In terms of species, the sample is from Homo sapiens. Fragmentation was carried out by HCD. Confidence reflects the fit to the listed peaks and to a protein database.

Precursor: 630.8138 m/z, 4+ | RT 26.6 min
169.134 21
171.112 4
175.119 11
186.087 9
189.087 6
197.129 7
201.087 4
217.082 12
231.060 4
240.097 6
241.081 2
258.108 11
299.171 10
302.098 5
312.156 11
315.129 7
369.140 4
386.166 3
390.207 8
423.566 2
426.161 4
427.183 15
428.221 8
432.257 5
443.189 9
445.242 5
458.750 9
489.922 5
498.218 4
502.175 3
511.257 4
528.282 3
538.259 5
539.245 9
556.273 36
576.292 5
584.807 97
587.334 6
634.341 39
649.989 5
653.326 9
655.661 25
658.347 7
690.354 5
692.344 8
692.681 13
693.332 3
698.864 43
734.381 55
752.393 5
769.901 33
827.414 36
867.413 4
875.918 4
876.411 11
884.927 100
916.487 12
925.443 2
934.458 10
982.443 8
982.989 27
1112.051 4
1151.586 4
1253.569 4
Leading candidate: IGQEQPVDDAAEVPQREPEKER
Assignment confidence: secure
Modifications: none; Elemental formula: C105H170N32O40; Backbone bonds with an ion: 14 of 21
Identified fragments: 175.119 -> y1; 432.257 -> y3; 658.347 -> y5; 584.807 -> y9²⁺; 390.207 -> y9³⁺; 634.341 -> y10²⁺; 698.864 -> y11²⁺; 734.381 -> y12²⁺; 489.922 -> y12³⁺; 769.901 -> y13²⁺; 827.414 -> y14²⁺; 884.927 -> y15²⁺; 934.458 -> y16²⁺; 982.989 -> y17²⁺; 655.661 -> y17³⁺; 171.112 -> b2; 299.171 -> b3; 556.273 -> b5; 653.326 -> b6; 752.393 -> b7; 867.413 -> b8; 982.443 -> b9; 1253.569 -> b12; 1151.586 -> y9-NH3; 576.292 -> y9-NH3²⁺; 690.354 -> y11-NH3²⁺; 875.918 -> y15-H2O²⁺; 876.411 -> y15-NH3²⁺; 538.259 -> b5-H2O; 539.245 -> b5-NH3; 528.282 -> a5; 169.134 -> internal-PV-CO; 186.087 -> internal-GQ; 197.129 -> internal-PV; 201.087 -> internal-AE; 231.060 -> internal-DD; 240.097 -> internal-QE-H2O; 258.108 -> internal-QE; 302.098 -> internal-DDA; 312.156 -> internal-PVD; 315.129 -> internal-GQE; 386.166 -> internal-QEQ; 427.183 -> internal-PVDD; 443.189 -> internal-GQEQ; 498.218 -> internal-PVDDA